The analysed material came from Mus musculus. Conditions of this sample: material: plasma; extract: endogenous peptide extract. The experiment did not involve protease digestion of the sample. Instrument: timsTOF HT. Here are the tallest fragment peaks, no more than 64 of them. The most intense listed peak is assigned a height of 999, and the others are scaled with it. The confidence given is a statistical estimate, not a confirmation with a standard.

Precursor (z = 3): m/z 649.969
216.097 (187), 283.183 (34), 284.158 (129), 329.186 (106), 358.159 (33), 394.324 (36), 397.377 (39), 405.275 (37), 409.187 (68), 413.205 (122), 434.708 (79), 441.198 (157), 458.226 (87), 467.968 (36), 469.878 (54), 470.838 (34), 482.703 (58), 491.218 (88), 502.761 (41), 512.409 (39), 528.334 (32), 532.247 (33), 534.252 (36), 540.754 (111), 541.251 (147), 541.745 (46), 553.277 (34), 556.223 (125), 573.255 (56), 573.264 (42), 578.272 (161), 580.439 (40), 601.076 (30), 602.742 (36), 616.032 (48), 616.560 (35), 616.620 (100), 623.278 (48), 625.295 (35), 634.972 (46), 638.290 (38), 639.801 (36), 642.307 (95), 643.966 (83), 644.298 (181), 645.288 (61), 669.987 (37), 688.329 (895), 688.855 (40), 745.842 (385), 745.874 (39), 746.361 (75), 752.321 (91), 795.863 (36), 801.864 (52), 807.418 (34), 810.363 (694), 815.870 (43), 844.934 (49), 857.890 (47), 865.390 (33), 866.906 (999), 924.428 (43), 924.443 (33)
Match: TNIEDPSSHVPEFSSSSK (near certain)
Monoisotopic mass: 1946.8858 Da
Neutral mass: 1946.885 Da
Order not fixed by the main ion series: T1-N2, S7-H9, P11-E12, F13-S16, S17-K18
Assignments:
ion	m/z
b2	216.097
b3	329.186
IED internal	358.159
PSSH internal	409.187
y8++	434.708
b4-NH3	441.198
b4	458.226
b9-NH3++	482.703
b9++	491.218
b10-NH3++	532.247
b10++	540.754
b10++ isotope	541.251
b5-NH3	556.223
b5	573.255
y16+++	578.272
y12++	639.801
y6	642.307
precursor-H2O+++	643.966
precursor-NH3+++	644.298
b12-NH3++	645.288
y13++	688.329
y14++	745.842
y15++	810.363
b16++	857.890
y16++	866.906